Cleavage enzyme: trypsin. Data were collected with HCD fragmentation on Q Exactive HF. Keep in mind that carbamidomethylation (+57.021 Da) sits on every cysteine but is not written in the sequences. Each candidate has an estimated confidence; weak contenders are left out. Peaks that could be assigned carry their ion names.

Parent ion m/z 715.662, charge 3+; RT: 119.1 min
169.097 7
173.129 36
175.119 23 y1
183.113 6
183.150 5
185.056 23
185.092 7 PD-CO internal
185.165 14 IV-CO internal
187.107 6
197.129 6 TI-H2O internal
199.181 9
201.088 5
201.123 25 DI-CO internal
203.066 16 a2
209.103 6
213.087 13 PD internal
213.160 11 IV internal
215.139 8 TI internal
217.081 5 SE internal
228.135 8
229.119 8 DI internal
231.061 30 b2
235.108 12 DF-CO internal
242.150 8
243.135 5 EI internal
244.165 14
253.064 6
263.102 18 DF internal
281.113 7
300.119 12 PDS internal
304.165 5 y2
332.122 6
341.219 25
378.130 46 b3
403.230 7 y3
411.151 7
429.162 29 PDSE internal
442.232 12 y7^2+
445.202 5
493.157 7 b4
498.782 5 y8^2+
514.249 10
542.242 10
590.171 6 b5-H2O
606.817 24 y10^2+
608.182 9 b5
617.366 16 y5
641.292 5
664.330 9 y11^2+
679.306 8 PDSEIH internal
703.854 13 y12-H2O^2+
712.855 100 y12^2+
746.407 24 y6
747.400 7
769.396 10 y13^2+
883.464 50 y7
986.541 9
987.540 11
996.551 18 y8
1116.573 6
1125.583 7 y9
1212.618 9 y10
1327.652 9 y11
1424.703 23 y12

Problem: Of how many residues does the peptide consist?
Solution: Residue count: 18.

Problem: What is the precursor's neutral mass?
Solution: Mass (neutral) 2143.964 Da, computed as (m/z − 1.00728) × 3.

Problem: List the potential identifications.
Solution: DDFDDIPDSEIHETIVER 0.99

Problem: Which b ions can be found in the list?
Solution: b2, b3, b4 and b5.

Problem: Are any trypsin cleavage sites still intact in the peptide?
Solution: Missed cleavages: none.

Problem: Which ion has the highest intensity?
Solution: m/z 712.855 is assigned as y12^2+, that is, the last 12 residues (PDSEIHETIVER), charge 2+.

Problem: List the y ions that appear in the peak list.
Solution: y1, y2, y3, y5, y6, y7, y8, y9, y10, y11, y12 and y13.